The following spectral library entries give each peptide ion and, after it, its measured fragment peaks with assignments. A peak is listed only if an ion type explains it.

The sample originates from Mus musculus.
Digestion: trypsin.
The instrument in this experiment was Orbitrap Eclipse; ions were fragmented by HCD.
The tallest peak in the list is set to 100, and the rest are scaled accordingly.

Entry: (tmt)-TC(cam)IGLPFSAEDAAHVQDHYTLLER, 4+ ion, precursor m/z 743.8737
110.0713 [28.10] [imm. H]
120.0807 [8.80] [imm. F]
136.0756 [4.64] [imm. Y]
159.0764 [3.34] [int. SA]
175.1188 [15.42] [y1]
209.1031 [5.47] [int. AH]
209.1395 [7.01] [int. HV-CO]
217.1333 [31.37] [int. PF-CO]
230.1700 [22.39] [cleaved tag]
237.1344 [6.35] [int. HV]
245.1283 [10.86] [int. PF]
280.1403 [3.93] [int. AAH]
304.1620 [3.85] [y2]
314.1497 [8.06] [int. PFS-H2O]
316.1138 [5.35] [int. AED]
331.2178 [11.11] [b1]
332.1603 [8.04] [int. PFS]
395.1674 [3.19] [int. DAAH]
417.2457 [4.32] [y3]
463.2536 [7.72] [a2]
480.2200 [4.43] [int. HVQD]
491.2485 [42.65] [b2]
530.3295 [5.53] [y4]
576.3376 [13.87] [a3]
604.3326 [16.36] [b3]
631.3768 [9.88] [y5]
633.3584 [3.20] [a4]
661.3539 [100.00] [b4]
705.8597 [5.62] [y11 2+]
706.3611 [8.05] [y11 2+ isotope]
746.4431 [24.69] [a5]
774.4377 [46.46] [b5]
794.4402 [9.14] [y6]
931.4992 [28.44] [y7]
977.9655 [3.32] [y17 2+]
978.4670 [7.15] [y17 2+ isotope]
1046.5258 [8.80] [y8]
1156.5730 [3.07] [y20 2+]
1157.5667 [5.10] [y9-NH3]
1174.5841 [22.24] [y9]
1273.6520 [16.11] [y10]
1274.6553 [17.33] [y10 isotope]
1410.7107 [8.13] [y11]
1411.7139 [9.43] [y11 isotope]
1481.7483 [3.07] [y12]
1482.7507 [5.16] [y12 isotope]
Confidence: 99%

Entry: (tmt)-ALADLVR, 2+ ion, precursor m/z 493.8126
112.0869 [4.11] [imm. R-NH3]
157.1083 [1.46] [y1-H2O]
157.1334 [2.07] [int. LA-CO]
158.0923 [10.53] [y1-NH3]
175.1187 [55.96] [y1]
185.1282 [2.96] [int. LA]
185.1646 [4.35] [int. LV-CO]
201.1231 [1.94] [int. DL-CO]
213.1596 [3.19] [int. LV]
229.1180 [2.19] [int. DL]
230.1700 [29.83] [cleaved tag]
257.1606 [8.56] [y2-NH3]
273.2122 [9.79] [a1]
274.1872 [3.68] [y2]
300.1552 [10.14] [int. LAD]
301.2070 [21.51] [b1]
370.2444 [3.29] [y3-NH3]
386.2961 [4.00] [a2]
387.2711 [41.60] [y3]
413.2389 [1.52] [int. LADL]
414.2909 [16.10] [b2]
457.3332 [1.55] [a3]
485.2718 [2.57] [y4-NH3]
485.3279 [11.74] [b3]
502.2980 [2.08] [y4]
556.3140 [2.07] [y5-NH3]
573.3350 [4.52] [y5]
600.3546 [100.00] [b4]
685.4438 [4.19] [a5]
686.4186 [7.07] [y6]
713.4385 [23.43] [b5]
812.5065 [3.40] [b6]
Confidence: 99%

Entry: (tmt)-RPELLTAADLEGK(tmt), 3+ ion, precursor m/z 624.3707
173.0918 [7.37] [int. TA]
199.1075 [18.13] [int. PE-CO]
215.1388 [8.95] [int. LT]
227.1023 [7.10] [int. PE]
230.1699 [82.03] [cleaved tag]
306.6868 [29.71] [b3 2+]
363.2288 [10.66] [b4 2+]
376.2755 [53.12] [y1]
386.2710 [16.37] [b1]
419.7709 [18.25] [b5 2+]
433.2969 [100.00] [y2]
461.2893 [18.13] [b6-H2O 2+]
470.2952 [26.49] [b6 2+]
505.8133 [26.90] [b7 2+]
541.3323 [8.41] [b8 2+]
541.8332 [11.05] [b8 2+ isotope]
544.3289 [13.28] [y3-H2O]
562.3395 [75.59] [y3]
595.3395 [20.53] [b3-NH3]
598.8452 [67.68] [b9 2+]
599.3465 [77.00] [b9 2+ isotope]
612.3662 [13.81] [b3]
675.4235 [36.11] [y4]
708.4238 [20.72] [b4-NH3]
725.4502 [9.14] [b4]
790.4504 [27.69] [y5]
810.5388 [8.79] [a5]
821.5078 [9.46] [b5-NH3]
838.5344 [10.09] [b5]
861.4874 [13.68] [y6]
932.5239 [8.37] [y7]
939.5845 [8.24] [b6]
982.6237 [7.49] [a7]
1010.6193 [7.73] [b7]
1196.6824 [29.59] [b9]
1197.6846 [33.47] [b9 isotope]
Confidence: 99%